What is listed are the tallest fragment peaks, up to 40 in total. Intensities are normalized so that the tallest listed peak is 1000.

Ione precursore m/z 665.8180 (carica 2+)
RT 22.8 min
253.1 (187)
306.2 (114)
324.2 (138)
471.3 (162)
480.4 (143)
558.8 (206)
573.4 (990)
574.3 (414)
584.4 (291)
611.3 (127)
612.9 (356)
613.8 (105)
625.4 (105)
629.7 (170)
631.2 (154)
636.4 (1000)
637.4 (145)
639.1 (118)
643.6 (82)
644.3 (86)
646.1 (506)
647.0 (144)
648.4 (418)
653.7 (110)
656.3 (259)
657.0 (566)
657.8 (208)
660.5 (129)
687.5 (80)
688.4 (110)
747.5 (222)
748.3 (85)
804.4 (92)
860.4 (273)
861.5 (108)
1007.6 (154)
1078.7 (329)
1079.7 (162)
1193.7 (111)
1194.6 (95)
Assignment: HDAFISPTEEGK
Confidence: 0.99
Modified residues: none | Molecular formula: C58H87N15O21 | Monoisotopic mass: 1329.6201 Da | Share of listed intensity explained: 34% | Bonds covered: 6 of 11 | Measured neutral mass: 1329.621 Da
Fragment annotation: precursor-H2O(2+) (657.0), y10 (1078.7), b5 (584.4), y8 (860.4), y7 (747.5), b2 (253.1), y10+i (1079.7), b4 (471.3), y9 (1007.6), b3 (324.2), y6 (660.5), b3-H2O (306.2), y11 (1193.7), y8+i (861.5), y11+i (1194.6), y7+i (748.3)

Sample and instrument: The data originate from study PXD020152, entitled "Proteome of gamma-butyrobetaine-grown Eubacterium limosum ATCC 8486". The origin of the sample is Eubacterium limosum. Sample conditions: strain: ATCC 8486; genome: CP019962.1; material: cells; treatment: gamma-butyrobetaine as growth substrate; dose: 50 mM; medium: defined anaerobic low salt medium. Enzyme used for proteolysis: trypsin. What were the spectra measured on? Orbitrap Fusion. Fragment masses are of low resolution, good to about 0.5 m/z.